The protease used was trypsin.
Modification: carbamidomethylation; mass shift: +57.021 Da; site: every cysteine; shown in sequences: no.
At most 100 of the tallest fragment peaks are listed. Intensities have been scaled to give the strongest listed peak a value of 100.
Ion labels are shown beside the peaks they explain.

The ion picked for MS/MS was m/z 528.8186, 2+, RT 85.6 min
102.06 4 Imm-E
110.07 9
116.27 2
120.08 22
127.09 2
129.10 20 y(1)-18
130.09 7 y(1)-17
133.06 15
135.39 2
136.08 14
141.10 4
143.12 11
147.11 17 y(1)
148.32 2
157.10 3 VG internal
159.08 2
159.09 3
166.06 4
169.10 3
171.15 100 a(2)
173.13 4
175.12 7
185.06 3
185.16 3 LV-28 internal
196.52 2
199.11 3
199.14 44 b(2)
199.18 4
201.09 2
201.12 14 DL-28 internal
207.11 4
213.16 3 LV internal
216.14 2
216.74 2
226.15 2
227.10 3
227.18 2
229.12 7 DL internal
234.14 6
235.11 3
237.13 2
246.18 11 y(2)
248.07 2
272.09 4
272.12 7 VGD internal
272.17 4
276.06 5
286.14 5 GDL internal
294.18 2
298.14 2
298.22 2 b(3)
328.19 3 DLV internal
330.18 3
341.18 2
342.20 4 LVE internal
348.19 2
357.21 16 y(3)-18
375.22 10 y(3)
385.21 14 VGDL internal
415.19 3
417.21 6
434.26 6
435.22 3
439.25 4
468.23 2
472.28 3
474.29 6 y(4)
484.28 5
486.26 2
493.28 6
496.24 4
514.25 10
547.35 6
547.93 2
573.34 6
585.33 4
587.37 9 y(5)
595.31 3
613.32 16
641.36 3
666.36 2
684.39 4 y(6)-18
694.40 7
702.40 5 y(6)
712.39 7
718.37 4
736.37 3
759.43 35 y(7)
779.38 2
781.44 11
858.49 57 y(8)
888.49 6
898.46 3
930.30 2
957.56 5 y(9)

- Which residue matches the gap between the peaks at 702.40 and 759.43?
  Between the peaks lies a gap of 57.03, matching glycine (G), for which the residue mass is 57.02.

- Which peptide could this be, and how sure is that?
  {"VVVGDLVEVK": "near certain, 99%"}